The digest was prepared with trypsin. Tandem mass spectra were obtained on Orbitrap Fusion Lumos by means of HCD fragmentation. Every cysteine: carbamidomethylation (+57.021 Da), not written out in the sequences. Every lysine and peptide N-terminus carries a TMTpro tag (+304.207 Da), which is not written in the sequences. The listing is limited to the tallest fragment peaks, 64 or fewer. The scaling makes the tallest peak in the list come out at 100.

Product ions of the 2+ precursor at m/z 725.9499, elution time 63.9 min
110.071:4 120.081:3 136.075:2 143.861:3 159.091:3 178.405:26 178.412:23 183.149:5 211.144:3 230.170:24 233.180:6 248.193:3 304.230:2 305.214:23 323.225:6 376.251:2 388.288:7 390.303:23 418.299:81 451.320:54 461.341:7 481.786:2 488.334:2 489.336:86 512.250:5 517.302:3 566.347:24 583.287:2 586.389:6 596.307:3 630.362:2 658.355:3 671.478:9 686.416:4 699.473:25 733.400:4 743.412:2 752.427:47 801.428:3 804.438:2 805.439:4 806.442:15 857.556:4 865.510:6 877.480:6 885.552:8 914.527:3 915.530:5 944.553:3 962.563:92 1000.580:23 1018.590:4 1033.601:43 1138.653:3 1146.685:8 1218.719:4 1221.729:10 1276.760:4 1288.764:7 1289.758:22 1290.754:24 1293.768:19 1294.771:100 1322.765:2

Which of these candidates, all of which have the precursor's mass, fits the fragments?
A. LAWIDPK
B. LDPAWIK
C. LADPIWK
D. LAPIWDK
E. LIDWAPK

Option D.

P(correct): 0.99
What each peak is:
imm W	159.091
int. PI-CO	183.149
int. PI	211.144
whole tag	305.214
a1	390.303
b1	418.299
y1	451.320
a2	461.341
y5++	481.786
b2	489.336
int. PIWD	512.250
y6++	517.302
y2	566.347
b3	586.389
a4	671.478
b4	699.473
y3	752.427
a5	857.556
y4	865.510
b5	885.552
y5-H2O	944.553
y5	962.563
b6	1000.580
y6	1033.601